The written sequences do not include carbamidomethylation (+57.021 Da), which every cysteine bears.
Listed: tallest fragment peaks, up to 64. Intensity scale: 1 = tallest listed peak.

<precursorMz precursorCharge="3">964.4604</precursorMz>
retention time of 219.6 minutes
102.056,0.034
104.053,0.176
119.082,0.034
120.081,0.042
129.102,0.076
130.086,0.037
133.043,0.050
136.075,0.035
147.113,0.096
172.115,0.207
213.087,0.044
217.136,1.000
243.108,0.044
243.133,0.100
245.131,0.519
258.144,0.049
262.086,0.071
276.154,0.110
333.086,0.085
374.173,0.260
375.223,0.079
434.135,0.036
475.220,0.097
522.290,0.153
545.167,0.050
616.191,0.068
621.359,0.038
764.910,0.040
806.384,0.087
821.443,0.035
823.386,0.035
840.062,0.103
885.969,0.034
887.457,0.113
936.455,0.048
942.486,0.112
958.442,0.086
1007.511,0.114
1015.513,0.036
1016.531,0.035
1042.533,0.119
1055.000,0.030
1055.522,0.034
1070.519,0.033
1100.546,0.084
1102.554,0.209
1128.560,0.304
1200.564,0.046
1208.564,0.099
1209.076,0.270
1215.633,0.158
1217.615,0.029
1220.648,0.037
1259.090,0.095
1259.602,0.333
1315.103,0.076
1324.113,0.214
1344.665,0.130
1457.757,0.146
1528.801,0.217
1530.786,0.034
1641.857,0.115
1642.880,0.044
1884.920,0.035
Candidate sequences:
1. MLETCGDAENQLALELSQHEVFVEK picked at isotope +1 - fairly high
Modified residues: only the fixed ones; Formula: C123H196N32O44S2; Calculated monoisotopic mass: 2889.3525 Da; Share of listed intensity explained: 79%; Bond coverage: 19 of 24; From protein: Rho GTPase-activating protein 17 (ARHGAP17, Q68EM7); Location: 93-117; Organism: Homo sapiens; Measured neutral mass: 2890.359 Da (M+1 peak)
Peak identities: {"imm. E": 102.056, "imm. M": 104.053, "imm. F": 120.081, "y1-H2O": 129.102, "y1-NH3": 130.086, "imm. C(cam)": 133.043, "y1": 147.113, "a2": 217.136, "int NQ": 243.108, "int LE": 243.133, "b2": 245.131, "y2-H2O": 258.144, "int TC": 262.086, "y2": 276.154, "int CGD": 333.086, "b3": 374.173, "y3": 375.223, "int TCGD": 434.135, "b4": 475.220, "y4": 522.290, "y5": 621.359, "y13 2+": 764.910, "y14 2+": 821.443, "y7": 887.457, "y16 2+": 942.486, "precursor-NH3 3+": 958.442, "y8": 1015.513, "y18 2+": 1042.533, "y9": 1102.554, "y20 2+": 1128.560, "y21 2+": 1208.564, "y21 2+ 13C": 1209.076, "y10": 1215.633, "y22 2+": 1259.090, "y22 2+ 13C": 1259.602, "y23-NH3 2+": 1315.103, "y11": 1344.665, "y12": 1457.757, "y13": 1528.801, "y14": 1641.857}

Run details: In terms of species, the sample is from Homo sapiens. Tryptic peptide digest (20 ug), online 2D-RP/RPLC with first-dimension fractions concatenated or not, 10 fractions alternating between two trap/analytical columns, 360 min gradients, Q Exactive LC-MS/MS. Experimental condition: fraction: 04. The proteins underwent trypsin digestion. Fragmented by HCD.